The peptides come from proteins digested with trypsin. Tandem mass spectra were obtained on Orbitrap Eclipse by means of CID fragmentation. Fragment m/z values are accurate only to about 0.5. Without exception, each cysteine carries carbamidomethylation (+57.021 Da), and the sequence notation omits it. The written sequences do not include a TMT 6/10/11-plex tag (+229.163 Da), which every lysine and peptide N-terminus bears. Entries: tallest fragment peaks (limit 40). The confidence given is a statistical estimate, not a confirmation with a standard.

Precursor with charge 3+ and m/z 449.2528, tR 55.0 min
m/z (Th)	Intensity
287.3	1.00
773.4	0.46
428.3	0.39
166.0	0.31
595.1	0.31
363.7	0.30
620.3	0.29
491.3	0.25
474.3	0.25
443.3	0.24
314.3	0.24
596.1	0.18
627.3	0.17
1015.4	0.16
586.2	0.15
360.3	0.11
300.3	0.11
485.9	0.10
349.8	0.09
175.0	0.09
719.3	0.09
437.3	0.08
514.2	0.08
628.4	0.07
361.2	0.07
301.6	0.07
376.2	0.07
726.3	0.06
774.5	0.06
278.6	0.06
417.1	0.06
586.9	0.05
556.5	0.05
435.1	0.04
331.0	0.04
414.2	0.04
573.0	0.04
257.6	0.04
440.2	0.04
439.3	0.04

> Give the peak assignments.
* 175.0 = y1
* 166.0 = y2^2+
* 287.3 = y4^2+
* 474.3 = b2
* 773.4 = b5
* 1015.4 = b7
* 586.2 = b8^2+
* 314.3 = y2-NH3
* 774.5 = b5 13C

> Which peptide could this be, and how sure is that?
#1 MIPSDLERR | 95%